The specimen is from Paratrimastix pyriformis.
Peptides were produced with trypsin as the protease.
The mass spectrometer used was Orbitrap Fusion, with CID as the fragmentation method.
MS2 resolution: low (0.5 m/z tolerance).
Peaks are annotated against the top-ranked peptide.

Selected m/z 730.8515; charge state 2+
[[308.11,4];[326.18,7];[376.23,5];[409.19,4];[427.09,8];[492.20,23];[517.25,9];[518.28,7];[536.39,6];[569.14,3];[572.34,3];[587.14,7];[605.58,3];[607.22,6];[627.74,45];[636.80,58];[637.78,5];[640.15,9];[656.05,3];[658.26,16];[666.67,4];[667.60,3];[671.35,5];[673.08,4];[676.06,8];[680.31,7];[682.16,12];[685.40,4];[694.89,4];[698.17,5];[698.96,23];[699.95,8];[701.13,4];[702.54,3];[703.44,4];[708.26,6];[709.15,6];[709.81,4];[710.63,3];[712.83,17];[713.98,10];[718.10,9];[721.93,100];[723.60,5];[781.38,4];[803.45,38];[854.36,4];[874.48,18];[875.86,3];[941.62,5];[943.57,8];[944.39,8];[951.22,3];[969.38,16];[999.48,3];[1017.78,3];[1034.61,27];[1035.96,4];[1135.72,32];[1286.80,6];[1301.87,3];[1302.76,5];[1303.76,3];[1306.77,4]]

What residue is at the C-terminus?
Arginine (R)

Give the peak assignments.
y4 492.20, y5 607.22, y7 803.45, y8 874.48, y9 1034.61, y10 1135.72, y11 2+ 636.80, y12 2+ 680.31, b3 326.18, b4 427.09, b5 587.14, b6 658.26, b8 854.36, b9 969.38, y11-H2O 2+ 627.74, b3-H2O 308.11, b4-H2O 409.19, b5-H2O 569.14, b6-H2O 640.15, p-H2O 2+ 721.93

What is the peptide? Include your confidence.
1) TSHTC(cam)APVDFAVR (99%)

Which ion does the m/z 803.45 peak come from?
What appears at m/z 803.45 is y7, namely the last 7 residues (PVDFAVR), charge 1+.